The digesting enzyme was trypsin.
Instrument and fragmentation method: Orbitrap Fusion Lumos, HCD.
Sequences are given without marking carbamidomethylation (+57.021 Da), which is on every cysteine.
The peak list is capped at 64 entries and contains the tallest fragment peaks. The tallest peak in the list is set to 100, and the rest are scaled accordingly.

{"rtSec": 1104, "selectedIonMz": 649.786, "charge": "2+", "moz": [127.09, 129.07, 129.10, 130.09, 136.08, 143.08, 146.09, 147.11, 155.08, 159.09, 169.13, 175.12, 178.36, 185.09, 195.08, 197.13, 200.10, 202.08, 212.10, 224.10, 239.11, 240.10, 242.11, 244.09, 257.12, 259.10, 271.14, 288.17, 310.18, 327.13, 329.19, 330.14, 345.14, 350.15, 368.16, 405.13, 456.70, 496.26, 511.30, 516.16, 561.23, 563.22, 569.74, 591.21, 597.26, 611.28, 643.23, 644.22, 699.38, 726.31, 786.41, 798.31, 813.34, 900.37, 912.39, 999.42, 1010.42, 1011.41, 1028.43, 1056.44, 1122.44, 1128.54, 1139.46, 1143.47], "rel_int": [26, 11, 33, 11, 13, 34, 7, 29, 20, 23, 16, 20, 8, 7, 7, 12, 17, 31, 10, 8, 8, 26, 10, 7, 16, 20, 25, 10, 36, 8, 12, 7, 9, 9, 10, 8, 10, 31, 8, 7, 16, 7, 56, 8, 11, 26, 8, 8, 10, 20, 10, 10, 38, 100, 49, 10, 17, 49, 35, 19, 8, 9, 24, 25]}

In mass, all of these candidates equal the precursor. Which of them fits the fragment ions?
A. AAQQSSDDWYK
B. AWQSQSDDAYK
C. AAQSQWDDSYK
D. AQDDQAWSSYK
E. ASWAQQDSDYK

Select A (AAQQSSDDWYK). Matched b and y ions by option: 10 for A, 2 for B, 6 for C, 3 for D and 2 for E.

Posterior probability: 99%
Peak labels:
- 900.37: y7
- 569.74: y9-H2O^2
- 1011.41: y8-NH3
- 813.34: y6
- 310.18: y2
- 1028.43: y8
- 143.08: b2
- 129.10: y1-H2O
- 496.26: y3
- 147.11: y1
- 611.28: y4
- 271.14: b3
- 1139.46: y9-NH3
- 159.09: imm(W)
- 726.31: y5
- 1010.42: y8-H2O
- 200.10: AQ internal
- 257.12: QQ internal
- 136.08: imm(Y)
- 130.09: y1-NH3
- 405.13: SSDD internal